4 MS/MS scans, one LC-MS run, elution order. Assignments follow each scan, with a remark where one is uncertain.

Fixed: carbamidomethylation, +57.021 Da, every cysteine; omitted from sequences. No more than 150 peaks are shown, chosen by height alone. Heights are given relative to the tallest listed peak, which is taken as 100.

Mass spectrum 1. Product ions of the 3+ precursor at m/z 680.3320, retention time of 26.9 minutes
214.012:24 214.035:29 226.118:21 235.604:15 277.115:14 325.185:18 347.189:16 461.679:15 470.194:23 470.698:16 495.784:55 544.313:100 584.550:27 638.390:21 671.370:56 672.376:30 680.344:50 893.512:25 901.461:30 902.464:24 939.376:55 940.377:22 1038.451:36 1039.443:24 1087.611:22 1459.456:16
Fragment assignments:
ion	m/z
y6+	671.370
b8+	939.376
b9+	1038.451
y8+	901.461
y6+ isotope	672.376
y8+ isotope	902.464
b8++	470.194
b8+ isotope	940.377
internal PQV	325.185
y3+	347.189
b8++ isotope	470.698
b8-NH3++	461.679
Peptide call: K(lac)GHEENGDVVTEPQVAEK as its M+1 isotope - low, 40%

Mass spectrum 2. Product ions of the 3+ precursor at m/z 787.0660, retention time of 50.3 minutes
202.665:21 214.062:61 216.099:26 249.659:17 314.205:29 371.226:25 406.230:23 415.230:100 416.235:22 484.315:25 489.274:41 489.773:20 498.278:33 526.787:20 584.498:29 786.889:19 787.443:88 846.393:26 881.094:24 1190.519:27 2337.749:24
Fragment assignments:
ion	m/z
y4+	415.230
b9-H2O++	498.278
b2+	314.205
y11+	1190.519
y8+	846.393
b3+	371.226
b4+	484.315
b7++	406.230
y4+ isotope	416.235
b10-H2O++	526.787
Peptide call: IK(lac)GIQQATTGVSQETSENPGNK - low, 40%

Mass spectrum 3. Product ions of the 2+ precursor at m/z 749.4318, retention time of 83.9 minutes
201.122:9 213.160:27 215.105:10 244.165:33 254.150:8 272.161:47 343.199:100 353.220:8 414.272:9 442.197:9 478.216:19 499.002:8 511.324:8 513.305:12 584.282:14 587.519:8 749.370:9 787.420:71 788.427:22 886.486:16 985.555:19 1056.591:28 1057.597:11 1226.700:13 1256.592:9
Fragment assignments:
ion	m/z
b3+	343.199
y7+	787.420
b2+	272.161
a2+	244.165
y10+	1056.591
internal LV	213.160
y7+ isotope	788.427
y4+	478.216
y9+	985.555
y8+	886.486
y12+	1226.700
b5+	513.305
y10+ isotope	1057.597
b2-H2O+	254.150
Peptide call: K(lac)AAVAVVPLVSEDK - moderate, 75%

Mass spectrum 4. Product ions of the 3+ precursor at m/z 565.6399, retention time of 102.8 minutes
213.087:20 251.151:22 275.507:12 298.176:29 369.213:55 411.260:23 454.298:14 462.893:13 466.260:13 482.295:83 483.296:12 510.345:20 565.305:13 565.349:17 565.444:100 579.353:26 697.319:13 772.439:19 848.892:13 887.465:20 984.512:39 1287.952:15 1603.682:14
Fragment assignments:
ion	m/z
b4+	482.295
b3+	369.213
y8+	984.512
internal PK(lac)	298.176
b5+	579.353
internal PK(lac)I	411.260
internal LH	251.151
y4+	510.345
internal PD	213.087
y7+	887.465
y6+	772.439
prec+++	565.305
b4+ isotope	483.296
Peptide call: APK(lac)IPMPDFDLHLK as its M+1 isotope - high, 90%

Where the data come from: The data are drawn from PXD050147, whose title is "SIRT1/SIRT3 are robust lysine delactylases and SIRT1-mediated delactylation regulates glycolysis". Material from Homo sapiens was analysed. HepG2 cell lysates were digested in solution with trypsin. Peptides were enriched with pan anti-Kla or pan anti-Kac antibody beads in NETN buffer, eluted with 0.1% TFA, and analysed label-free on a Q Exactive HF. Sample details: strain: HepG2; material: cells; health: hepatoblastoma; genotype: SIRT1 knockout; extract: lysine lactylation peptide enrichment (pan anti-Kla). Digestion protease: trypsin. Note that the data were acquired on Q Exactive HF with HCD fragmentation.